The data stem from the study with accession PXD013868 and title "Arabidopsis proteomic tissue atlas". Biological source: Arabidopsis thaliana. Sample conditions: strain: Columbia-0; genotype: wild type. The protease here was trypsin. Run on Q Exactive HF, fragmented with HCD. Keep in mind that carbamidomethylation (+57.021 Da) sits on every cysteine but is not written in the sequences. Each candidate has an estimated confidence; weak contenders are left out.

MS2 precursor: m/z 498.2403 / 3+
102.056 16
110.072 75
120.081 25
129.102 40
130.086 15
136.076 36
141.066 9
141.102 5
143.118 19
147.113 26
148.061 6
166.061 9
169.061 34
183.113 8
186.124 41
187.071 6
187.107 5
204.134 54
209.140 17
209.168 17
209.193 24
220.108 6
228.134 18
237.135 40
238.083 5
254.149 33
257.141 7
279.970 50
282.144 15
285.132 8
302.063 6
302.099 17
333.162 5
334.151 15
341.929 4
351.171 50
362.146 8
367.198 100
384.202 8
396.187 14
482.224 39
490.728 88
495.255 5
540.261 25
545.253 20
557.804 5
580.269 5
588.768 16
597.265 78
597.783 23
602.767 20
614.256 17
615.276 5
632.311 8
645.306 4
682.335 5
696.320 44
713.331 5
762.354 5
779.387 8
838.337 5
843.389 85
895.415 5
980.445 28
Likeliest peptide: EGLNVHFVDDYGK
Probability: 99%
Other possibilities: n/a
Modifications: none
Calculated monoisotopic mass: 1491.6994 Da
Bonds covered: 10 of 12
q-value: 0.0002
Precursor neutral mass: 1491.699 Da
Annotation:
| m/z | ion |
|---|---|
| 102.056 | a1 |
| 110.072 | imm(H) |
| 120.081 | imm(F) |
| 129.102 | y1-H2O |
| 130.086 | y1-NH3 |
| 136.076 | imm(Y) |
| 147.113 | y1 |
| 169.061 | b2-H2O |
| 186.124 | y2-H2O |
| 187.071 | b2 |
| 187.107 | y2-NH3 |
| 204.134 | y2 |
| 209.140 | VH-CO internal |
| 228.134 | LN internal |
| 237.135 | VH internal |
| 257.141 | HF-CO internal |
| 282.144 | b3-H2O |
| 285.132 | HF internal |
| 367.198 | y3 |
| 384.202 | VHF internal |
| 396.187 | b4-H2O |
| 482.224 | y4 |
| 490.728 | y8^2 |
| 495.255 | b5-H2O |
| 540.261 | y9^2 |
| 588.768 | y10-NH3^2 |
| 632.311 | b6-H2O |
| 645.306 | y11-NH3^2 |
| 682.335 | y12^2 |
| 696.320 | y6 |
| 779.387 | b7-H2O |
| 843.389 | y7 |
| 980.445 | y8 |